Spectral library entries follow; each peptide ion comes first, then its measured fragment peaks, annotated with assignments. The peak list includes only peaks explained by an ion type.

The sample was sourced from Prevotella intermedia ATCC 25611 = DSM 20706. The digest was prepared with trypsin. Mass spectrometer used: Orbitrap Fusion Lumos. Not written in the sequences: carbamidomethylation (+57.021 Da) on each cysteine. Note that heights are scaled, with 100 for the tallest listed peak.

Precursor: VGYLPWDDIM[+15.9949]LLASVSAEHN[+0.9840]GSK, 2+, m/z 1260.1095
136.075	100	immonium Y
159.091	6	immonium W
256.144	16	PW-CO internal
284.139	25	PW internal
291.166	19	y3
320.160	83	b3
334.177	7	GYL internal
388.184	8	y4-H2O
399.166	31	PWD internal
405.249	18	a4
406.193	33	y4
433.246	8	b4
512.250	6	LPWD internal
514.193	62	PWDD internal
525.243	12	y5-H2O
543.252	46	y5
627.278	21	PWDDI internal
672.293	8	y6
743.330	15	y7
774.312	18	PWDDIM[+15.9949] internal
830.364	34	y8
911.422	7	y9-H2O
929.430	20	y9
998.448	9	y10-H2O
1011.990	7	y19-CH4SO^2
1012.496	10	y19-CH4SO^2 13C
1016.464	46	y10
1034.994	7	y19-H2O^2
1043.991	18	y19^2
1044.492	29	y19^2 13C
1069.488	7	y11-H2O
1070.494	9	y11-H2O 13C
1087.502	47	y11
1200.585	34	y12
1313.672	21	y13
1396.706	14	y14-CH4SO
1460.702	15	y14
1624.826	9	y16-CH4SO
1803.841	11	y17
Confidence: almost certain, 98%